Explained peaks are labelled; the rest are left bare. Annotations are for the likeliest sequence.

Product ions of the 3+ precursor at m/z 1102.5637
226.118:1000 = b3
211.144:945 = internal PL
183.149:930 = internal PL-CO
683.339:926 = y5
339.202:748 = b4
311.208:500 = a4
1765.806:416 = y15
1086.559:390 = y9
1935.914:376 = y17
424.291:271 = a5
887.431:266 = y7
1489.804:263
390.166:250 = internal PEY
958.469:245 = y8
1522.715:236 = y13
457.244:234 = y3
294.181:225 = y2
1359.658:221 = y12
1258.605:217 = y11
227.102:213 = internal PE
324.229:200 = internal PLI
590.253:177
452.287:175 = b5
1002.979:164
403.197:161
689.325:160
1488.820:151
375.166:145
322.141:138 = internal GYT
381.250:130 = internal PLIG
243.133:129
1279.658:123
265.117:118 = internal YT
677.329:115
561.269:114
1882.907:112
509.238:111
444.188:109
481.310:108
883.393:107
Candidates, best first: {"GAPLIGASAGYTVVLGINEYTGDKAGFPEYFK": "90%"}
Mods: none
Precursor error: +1.1 ppm
Backbone bonds with an ion: 14 of 31
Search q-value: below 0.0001
Source protein: Methylthioribose-1-phosphate isomerase (mtnA, Q8KBH1)
Residues: 46-77
Measured neutral mass: 3304.669 Da
Residues whose order the peaks leave open: G1-P3, G6-L15, G16-I17, N18-E19, G22-D23, G26-F27, P28-E29, F31-K32

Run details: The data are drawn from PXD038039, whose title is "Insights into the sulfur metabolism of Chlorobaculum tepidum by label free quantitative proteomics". The sample originates from Chlorobaculum tepidum TLS. Sample details: material: whole cell lysate; time: 40 hours post incubation. Proteins were proteolysed with trypsin. Fragmentation mode: HCD.